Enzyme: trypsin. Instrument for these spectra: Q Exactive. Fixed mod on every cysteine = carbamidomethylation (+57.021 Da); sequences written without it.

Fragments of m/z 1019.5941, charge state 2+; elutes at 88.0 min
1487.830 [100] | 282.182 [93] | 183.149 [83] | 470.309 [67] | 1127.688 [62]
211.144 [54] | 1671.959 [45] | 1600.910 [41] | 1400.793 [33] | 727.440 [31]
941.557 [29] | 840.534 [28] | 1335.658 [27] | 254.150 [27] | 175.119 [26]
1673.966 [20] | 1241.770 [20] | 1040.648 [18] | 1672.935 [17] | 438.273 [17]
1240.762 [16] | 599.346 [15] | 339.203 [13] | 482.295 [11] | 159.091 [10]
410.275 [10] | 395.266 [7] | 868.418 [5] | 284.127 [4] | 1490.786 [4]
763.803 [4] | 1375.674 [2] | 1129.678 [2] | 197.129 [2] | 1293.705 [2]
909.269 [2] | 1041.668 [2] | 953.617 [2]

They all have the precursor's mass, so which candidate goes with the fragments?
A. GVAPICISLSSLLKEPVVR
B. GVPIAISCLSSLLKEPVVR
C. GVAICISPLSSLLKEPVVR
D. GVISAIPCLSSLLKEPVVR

B
b and y ion matches: 12 for A, 16 for B, 10 for C and 11 for D.

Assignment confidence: 99%
Explained peaks: y1+ 175.119 | int(PI-CO) 183.149 | int(VP) 197.129 | int(PI) 211.144 | b3+ 254.150 | int(PIA) 282.182 | int(PIAI) 395.266 | a5+ 410.275 | b5+ 438.273 | y4+ 470.309 | int(PIAIS) 482.295 | y5+ 599.346 | y6+ 727.440 | y7+ 840.534 | y17++ 941.557 | y8+ 953.617 | y9+ 1040.648 | y10+ 1127.688 | y11+ 1240.762 | y11+ isotope 1241.770 | y12+ 1400.793 | y13+ 1487.830 | y14+ 1600.910 | y15+ 1671.959